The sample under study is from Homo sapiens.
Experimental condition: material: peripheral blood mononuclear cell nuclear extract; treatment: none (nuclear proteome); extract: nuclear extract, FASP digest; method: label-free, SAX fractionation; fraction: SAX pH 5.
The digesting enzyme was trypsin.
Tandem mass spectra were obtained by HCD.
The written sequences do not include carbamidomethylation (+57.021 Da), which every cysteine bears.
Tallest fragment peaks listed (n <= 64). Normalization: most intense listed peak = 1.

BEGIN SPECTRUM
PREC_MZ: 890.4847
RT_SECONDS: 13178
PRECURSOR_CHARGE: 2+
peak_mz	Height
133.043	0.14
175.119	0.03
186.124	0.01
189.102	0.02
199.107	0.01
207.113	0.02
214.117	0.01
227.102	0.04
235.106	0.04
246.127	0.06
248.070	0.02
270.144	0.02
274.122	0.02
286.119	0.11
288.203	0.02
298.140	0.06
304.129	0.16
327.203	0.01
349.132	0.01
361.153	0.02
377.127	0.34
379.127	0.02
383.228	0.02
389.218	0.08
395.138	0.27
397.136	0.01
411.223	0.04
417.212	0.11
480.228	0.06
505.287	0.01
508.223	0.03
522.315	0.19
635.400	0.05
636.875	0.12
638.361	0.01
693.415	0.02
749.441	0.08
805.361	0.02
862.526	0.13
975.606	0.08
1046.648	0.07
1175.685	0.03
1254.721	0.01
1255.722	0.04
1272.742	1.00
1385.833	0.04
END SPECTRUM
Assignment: FSCIPEAILNLPHLR 99%
Share of listed intensity explained: 84%; Backbone bonds with an ion: 12 of 14; Protein match: Leucine-rich repeat serine/threonine-protein kinase 2 (LRRK2, Q5S007); Position in protein: 1185-1199; Order not fixed by the main ion series: F1-S2, P12-H13
Ions assigned: 133.043 Imm-C(cam) | 175.119 y1 | 199.107 int PE-CO | 207.113 a2 | 227.102 int PE | 235.106 b2 | 246.127 int CI-CO | 248.070 int SC | 274.122 int CI | 288.203 y2 | 298.140 int PEA | 361.153 int SCI | 377.127 b3-H2O | 395.138 b3 | 411.223 int IPEA | 480.228 a4 | 505.287 y4-NH3 | 508.223 b4 | 522.315 y4 | 635.400 y5 | 636.875 y11^2 | 693.415 y12^2 | 749.441 y6 | 805.361 b7 | 862.526 y7 | 975.606 y8 | 1046.648 y9 | 1175.685 y10 | 1254.721 y11-H2O | 1255.722 y11-NH3 | 1272.742 y11 | 1385.833 y12